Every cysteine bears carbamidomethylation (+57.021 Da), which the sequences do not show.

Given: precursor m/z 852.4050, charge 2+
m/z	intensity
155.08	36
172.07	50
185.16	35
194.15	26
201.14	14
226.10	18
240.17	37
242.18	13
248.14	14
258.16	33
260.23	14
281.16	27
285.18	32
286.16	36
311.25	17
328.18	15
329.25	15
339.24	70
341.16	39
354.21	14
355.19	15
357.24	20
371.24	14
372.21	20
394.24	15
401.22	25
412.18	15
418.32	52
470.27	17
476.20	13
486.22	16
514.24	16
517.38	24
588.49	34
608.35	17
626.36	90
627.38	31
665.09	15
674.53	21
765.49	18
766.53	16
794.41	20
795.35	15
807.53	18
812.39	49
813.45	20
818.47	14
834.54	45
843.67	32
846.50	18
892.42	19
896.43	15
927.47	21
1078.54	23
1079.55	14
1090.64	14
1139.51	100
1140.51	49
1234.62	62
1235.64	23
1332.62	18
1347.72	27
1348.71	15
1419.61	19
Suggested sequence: GNLSGK[+8.0142]PDDWPQDMK[+8.0142]
Certainty: confident, 99%
PTMs: a heavy SILAC label on K6 and a heavy SILAC label on K15 | Elemental formula: C60[13C]12H110N16[15N]4O25S | Monoisotopic mass: 1702.7956 Da | Share of listed intensity explained: 47% | From protein: Leukocyte receptor cluster member 8 (LENG8, Q96PV6) | Location: 280-294 | Order taken from the database: G1-N2, G5-K6, P7-D8, M14-K15
Peak assignments:
155.08	y(1) or b(2)-NH3
172.07	b(2)
285.18	b(3)
286.16	y(2)
354.21	b(4)-H2O
355.19	b(4)-NH3
372.21	b(4)
401.22	y(3)
412.18	b(5)-NH3
588.49	b(11)++
608.35	y(5)-H2O
626.36	y(5)
627.38	y(5) iso1
794.41	y(6)-H2O
812.39	y(6)
813.45	y(6) iso1
843.67	precursor-H2O++
892.42	b(9)
927.47	y(7)
1078.54	b(10)
1079.55	b(10) iso1
1139.51	y(9)
1140.51	y(9) iso1
1332.62	y(11)
1419.61	y(12)

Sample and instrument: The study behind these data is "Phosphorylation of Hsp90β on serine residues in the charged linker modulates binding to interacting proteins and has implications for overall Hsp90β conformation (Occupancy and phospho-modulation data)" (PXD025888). Sample from Homo sapiens. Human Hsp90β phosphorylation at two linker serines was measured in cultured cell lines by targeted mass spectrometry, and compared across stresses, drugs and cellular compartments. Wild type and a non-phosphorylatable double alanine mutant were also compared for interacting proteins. The data come from Orbitrap Fusion. Fragment m/z values are accurate only to about 0.5.